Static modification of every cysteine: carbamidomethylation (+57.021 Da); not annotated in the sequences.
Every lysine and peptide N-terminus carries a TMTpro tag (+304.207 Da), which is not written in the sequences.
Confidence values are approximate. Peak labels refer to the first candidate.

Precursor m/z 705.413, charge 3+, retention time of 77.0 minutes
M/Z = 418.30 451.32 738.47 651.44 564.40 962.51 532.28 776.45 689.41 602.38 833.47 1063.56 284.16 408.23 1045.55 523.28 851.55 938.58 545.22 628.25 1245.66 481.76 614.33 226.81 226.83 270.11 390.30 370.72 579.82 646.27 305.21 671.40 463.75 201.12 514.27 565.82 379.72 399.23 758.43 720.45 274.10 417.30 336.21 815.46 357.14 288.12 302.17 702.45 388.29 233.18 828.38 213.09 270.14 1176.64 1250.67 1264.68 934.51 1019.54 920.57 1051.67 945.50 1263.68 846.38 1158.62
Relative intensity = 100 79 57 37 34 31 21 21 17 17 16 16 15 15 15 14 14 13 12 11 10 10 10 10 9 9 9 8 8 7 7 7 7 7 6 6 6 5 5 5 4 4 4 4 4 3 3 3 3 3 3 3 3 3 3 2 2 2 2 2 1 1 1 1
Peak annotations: int(LS) (201.12) | int(GET-H2O) (270.11) | int(SGE) (274.10) | int(TLS-H2O) (284.16) | int(GET) (288.12) | int(TLS) (302.17) | whole tag (305.21) | a1 (390.30) | b1 (418.30) | y1 (451.32) | int(PSSSGE) (545.22) | y2 (564.40) | b3 (602.38) | y3 (651.44) | b4-H2O (671.40) | b4 (689.41) | y4-H2O (720.45) | y4 (738.47) | b5-H2O (758.43) | b5 (776.45) | b6-H2O (815.46) | b6 (833.47) | y5 (851.55) | y6-H2O (920.57) | a7 (934.51) | y6 (938.58) | b7 (962.51) | b8-H2O (1045.55) | y7 (1051.67) | b8 (1063.56) | b9-H2O (1158.62) | b9 (1176.64) | b10-H2O (1245.66) | b10 (1263.68)
Peptide: IPSSSGETLSLSSLK
Reliability: 0.99
Other contenders: none close
Theoretical neutral mass: 2113.2127 Da; Matched intensity: 75%; Bonds covered: 13 of 14; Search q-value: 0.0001; Source protein: thioredoxin-dependent peroxiredoxin (bcp, Q6MM40); Position in protein: 16-30; Order not fixed by the main ion series: P2-S3

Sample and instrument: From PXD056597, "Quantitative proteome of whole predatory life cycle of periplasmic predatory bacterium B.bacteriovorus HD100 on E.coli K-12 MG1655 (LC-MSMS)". The sample was taken from Bdellovibrio bacteriovorus HD100. Experimental condition: strain: HD100 and K-12 MG1655; material: cell pellet; genotype: wild type; medium: Ca/HEPES buffer. Digestion protease: trypsin. Instrument = Orbitrap Fusion Lumos.